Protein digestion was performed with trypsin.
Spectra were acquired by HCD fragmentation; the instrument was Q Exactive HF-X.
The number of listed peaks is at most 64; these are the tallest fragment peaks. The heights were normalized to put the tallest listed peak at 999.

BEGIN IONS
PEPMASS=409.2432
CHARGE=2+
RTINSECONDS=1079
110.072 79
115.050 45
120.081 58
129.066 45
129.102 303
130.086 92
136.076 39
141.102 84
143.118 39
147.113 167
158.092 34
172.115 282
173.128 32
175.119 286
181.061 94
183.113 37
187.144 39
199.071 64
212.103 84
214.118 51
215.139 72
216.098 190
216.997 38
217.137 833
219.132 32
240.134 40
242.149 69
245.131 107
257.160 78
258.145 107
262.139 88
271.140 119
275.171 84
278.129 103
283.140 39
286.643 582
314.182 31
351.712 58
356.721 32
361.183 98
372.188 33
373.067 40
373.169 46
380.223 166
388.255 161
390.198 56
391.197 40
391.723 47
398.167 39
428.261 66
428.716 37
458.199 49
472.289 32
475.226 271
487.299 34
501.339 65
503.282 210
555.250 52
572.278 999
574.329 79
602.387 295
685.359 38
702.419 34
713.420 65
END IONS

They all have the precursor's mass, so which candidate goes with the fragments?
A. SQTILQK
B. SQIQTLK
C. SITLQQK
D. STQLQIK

SQTILQK, candidate A. Matched fragment ions of the b and y series: 6 for A, 3 for B, 2 for C and 3 for D.

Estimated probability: 99%
Peak assignments:
ion	m/z
y1-H2O	129.102
y5	602.387
b2	216.098
y1	147.113
y3	388.255
y2-NH3	258.145
y1-NH3	130.086
y2	275.171
y2-H2O	257.160
y6-NH3	713.420
y4	501.339
b2-NH3	199.071
y6-H2O++	356.721